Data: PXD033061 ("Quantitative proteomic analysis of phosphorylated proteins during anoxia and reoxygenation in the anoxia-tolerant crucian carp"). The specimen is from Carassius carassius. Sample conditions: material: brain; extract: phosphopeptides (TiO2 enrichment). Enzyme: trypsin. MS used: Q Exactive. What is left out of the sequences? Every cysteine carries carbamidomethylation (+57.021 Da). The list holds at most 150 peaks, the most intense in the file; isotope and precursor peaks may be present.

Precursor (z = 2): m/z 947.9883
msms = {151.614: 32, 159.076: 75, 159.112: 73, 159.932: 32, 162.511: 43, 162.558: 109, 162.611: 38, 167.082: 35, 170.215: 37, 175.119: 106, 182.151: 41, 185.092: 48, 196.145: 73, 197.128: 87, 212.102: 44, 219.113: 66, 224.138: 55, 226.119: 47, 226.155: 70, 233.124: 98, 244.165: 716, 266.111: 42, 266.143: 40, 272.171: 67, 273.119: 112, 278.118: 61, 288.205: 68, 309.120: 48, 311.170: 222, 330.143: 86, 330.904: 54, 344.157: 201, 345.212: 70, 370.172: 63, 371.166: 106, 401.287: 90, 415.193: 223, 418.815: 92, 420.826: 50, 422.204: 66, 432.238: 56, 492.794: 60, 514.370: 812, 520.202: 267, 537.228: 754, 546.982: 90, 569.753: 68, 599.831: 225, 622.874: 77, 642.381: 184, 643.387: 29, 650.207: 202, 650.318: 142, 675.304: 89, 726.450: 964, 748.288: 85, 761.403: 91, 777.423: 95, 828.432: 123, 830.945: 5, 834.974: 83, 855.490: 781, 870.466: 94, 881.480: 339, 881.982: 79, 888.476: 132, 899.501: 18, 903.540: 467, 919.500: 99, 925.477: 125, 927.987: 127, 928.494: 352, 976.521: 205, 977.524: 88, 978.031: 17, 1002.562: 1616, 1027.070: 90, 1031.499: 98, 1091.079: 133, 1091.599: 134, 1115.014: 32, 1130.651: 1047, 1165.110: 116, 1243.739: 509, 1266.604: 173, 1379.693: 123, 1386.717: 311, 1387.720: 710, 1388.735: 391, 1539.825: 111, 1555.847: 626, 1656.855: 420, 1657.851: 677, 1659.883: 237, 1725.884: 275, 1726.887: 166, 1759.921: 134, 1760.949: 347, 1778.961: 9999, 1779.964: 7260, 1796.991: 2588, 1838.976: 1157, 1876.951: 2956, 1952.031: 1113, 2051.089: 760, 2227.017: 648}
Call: QIS[Phospho]QDIKFEPDILLR
Confidence in the match: near certain
Not ruled out: none in contention
Modifications: phosphorylation on S3
Formula: C82H136N21O28P
Precursor error: +1.0 ppm
Explained intensity: 15%
Cleavages seen: 9 of 14
Neutral mass: 1893.962 Da
Stretches of unproven order: Q1-D5, P10-D11
Assigned peaks: 175.119 y1, 224.138 b2-H2O, 288.205 y2, 311.170 b3-H3PO4, 401.287 y3, 514.370 y4, 726.450 y6, 748.288 b6-NH3, 834.974 y14-H3PO4++, 855.490 y7, 1002.562 y8, 1130.651 y9, 1243.739 y10, 1555.847 y13-H3PO4